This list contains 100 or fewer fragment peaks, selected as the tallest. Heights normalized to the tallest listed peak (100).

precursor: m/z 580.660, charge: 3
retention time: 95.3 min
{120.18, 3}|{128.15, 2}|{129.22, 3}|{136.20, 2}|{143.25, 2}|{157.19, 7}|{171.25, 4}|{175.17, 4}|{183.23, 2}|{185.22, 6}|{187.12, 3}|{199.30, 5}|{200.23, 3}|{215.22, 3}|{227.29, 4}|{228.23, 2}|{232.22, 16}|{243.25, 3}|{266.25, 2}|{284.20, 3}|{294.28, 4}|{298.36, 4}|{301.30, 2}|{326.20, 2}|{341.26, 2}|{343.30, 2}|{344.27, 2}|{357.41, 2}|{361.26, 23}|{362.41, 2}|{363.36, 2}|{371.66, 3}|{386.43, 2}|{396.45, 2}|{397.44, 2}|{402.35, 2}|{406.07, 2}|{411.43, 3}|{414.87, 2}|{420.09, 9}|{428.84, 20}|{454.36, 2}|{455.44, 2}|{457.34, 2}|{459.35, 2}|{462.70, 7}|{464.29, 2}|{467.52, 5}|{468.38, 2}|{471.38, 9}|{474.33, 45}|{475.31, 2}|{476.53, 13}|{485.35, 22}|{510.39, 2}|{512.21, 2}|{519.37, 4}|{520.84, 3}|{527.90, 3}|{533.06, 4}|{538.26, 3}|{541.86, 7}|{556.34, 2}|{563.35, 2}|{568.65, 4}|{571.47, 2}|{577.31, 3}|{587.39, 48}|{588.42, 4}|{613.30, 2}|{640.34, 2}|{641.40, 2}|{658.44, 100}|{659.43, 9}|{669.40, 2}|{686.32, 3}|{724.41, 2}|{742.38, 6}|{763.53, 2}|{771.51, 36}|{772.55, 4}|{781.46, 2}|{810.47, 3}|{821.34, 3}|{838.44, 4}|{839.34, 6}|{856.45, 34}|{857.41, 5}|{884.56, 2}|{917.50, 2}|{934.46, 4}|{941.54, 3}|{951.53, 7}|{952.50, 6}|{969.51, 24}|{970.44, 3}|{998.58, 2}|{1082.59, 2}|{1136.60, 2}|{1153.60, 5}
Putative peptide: (ac)-LKGNTGENLLALLEGR
ID confidence: highly likely
PTMs: acetylation on the N-terminus
Molecular formula: C75H130N22O25
Calculated monoisotopic mass: 1738.9577 Da
Share of listed intensity explained: 73%
Cleavages seen: 13 of 15
Precursor neutral mass: 1738.958 Da
Residues whose order the peaks leave open: L1-K2, G6-E7
Fragment annotation: [(157.19, "y1-18"), (175.17, "y1"), (232.22, "y2"), (266.25, "b2-18"), (284.20, "b2"), (341.26, "b3"), (361.26, "y3"), (362.41, "y3 13C"), (420.09, "b8-18^2 or b8-17^2"), (428.84, "b8^2"), (455.44, "b4"), (474.33, "y4"), (475.31, "y4 13C"), (476.53, "b9-18^2"), (485.35, "b9^2"), (541.86, "b10^2"), (556.34, "b5"), (577.31, "b11^2"), (587.39, "y5"), (588.42, "y5 13C"), (658.44, "y6"), (659.43, "y6 13C"), (724.41, "b7-18"), (742.38, "b7"), (771.51, "y7"), (772.55, "y7 13C"), (838.44, "b8-18"), (856.45, "b8"), (857.41, "b8 13C"), (884.56, "y8"), (951.53, "b9-18"), (969.51, "b9"), (970.44, "b9 13C"), (1082.59, "b10"), (1153.60, "b11")]

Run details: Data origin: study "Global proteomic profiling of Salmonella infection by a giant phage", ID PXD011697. The material is from Salmonella phage SPN3US. Recorded for this sample: material: cells; medium: M9CA medium with glucose. Protein digestion was performed with trypsin. Source instrument: Orbitrap Fusion Lumos. Fragment tolerance: 0.5 m/z.